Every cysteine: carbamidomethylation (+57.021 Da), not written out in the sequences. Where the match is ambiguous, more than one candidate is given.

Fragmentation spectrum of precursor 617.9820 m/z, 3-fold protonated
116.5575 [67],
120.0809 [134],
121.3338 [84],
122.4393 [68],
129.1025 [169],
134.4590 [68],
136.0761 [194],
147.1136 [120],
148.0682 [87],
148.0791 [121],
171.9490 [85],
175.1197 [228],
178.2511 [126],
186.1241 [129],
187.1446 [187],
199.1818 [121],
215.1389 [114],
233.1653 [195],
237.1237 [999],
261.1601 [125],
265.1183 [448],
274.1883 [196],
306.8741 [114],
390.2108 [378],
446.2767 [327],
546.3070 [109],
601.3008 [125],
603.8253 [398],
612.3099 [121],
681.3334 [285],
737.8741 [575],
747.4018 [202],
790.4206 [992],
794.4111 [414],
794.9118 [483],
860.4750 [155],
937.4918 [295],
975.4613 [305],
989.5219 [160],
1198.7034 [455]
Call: TYILENEELKESEVR (confidence 0.99)
Modified residues: none
Monoisotopic mass: 1850.9262 Da
Explained intensity: 46%
Backbone bonds with an ion: 8 of 14
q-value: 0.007
Observed mass: 1850.924 Da
Termini: one end was not made by the enzyme
Order not shown by the fragments: T1-Y2, E5-E7, K10-E13
Marked peaks:
116.5575 [67] "?",
120.0809 [134] "?",
121.3338 [84] "?",
122.4393 [68] "?",
129.1025 [169] "?",
134.4590 [68] "?",
136.0761 [194] "Y immonium",
147.1136 [120] "?",
148.0682 [87] "?",
148.0791 [121] "?",
171.9490 [85] "?",
175.1197 [228] "y1+",
178.2511 [126] "?",
186.1241 [129] "?",
187.1446 [187] "?",
199.1818 [121] "?",
215.1389 [114] "?",
233.1653 [195] "?",
237.1237 [999] "a2+",
261.1601 [125] "?",
265.1183 [448] "b2+",
274.1883 [196] "y2+",
306.8741 [114] "?",
390.2108 [378] "?",
446.2767 [327] "?",
546.3070 [109] "?",
601.3008 [125] "y5-H2O+",
603.8253 [398] "?",
612.3099 [121] "prec-NH3+++",
681.3334 [285] "y11++",
737.8741 [575] "y12++",
747.4018 [202] "y6+",
790.4206 [992] "?",
794.4111 [414] "y13++",
794.9118 [483] "y13++ isotope",
860.4750 [155] "y7+",
937.4918 [295] "?",
975.4613 [305] "?",
989.5219 [160] "y8+",
1198.7034 [455] "?"

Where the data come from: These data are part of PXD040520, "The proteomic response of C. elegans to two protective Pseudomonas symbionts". Sample from Caenorhabditis elegans. Experimental condition: material: whole body; genotype: wild type; treatment: Pseudomonas lurida MYb11; time: 12 h post L4 (young adult); medium: peptone-free medium plates. Cleavage enzyme: trypsin. The mass spectrometer used was Orbitrap Fusion Lumos, with HCD as the fragmentation method.